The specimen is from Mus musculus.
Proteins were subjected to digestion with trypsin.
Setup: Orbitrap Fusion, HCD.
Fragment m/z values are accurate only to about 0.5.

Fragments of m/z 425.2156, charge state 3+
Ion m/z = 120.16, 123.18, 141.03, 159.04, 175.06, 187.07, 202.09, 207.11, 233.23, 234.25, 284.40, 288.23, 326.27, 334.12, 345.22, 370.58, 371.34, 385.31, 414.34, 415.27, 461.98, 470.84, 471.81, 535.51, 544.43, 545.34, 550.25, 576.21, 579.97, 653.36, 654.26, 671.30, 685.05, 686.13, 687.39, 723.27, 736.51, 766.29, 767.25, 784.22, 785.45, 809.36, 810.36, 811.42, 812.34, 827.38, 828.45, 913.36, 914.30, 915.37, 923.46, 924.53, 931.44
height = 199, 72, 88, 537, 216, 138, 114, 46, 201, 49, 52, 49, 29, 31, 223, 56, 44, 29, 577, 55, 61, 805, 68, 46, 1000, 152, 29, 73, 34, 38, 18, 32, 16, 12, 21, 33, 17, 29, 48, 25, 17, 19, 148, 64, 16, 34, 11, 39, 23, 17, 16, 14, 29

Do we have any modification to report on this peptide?
No, none to report.

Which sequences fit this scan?
DAFLSFFRDR [0.99]

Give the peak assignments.
F immonium (120.16) | a2 (159.04) | y1 (175.06) | b2 (187.07) | b3 (334.12) | y6^2+ (414.34) | y7^2+ (470.84) | y8^2+ (544.43) | b9^2+ (550.25) | y4-17 (576.21) | y9^2+ (579.97) | b7-18 or y6-17 (810.36) | y6 (827.38)

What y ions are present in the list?
y1, y6, y7, y8 and y9.